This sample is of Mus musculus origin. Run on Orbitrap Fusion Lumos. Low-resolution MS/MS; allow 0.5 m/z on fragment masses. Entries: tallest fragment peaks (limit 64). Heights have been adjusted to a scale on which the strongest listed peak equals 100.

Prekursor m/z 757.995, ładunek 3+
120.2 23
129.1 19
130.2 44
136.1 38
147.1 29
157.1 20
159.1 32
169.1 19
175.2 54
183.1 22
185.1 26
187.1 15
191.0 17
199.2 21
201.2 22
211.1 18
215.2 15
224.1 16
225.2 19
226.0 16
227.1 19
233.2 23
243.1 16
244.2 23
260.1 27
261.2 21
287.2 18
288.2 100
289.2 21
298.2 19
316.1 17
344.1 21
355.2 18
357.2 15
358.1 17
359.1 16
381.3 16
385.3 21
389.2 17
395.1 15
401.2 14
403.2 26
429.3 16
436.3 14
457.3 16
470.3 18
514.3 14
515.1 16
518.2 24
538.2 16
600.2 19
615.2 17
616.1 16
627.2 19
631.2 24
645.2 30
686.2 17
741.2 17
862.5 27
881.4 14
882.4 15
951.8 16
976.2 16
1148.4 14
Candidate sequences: none found
Measured neutral mass: 2270.963 Da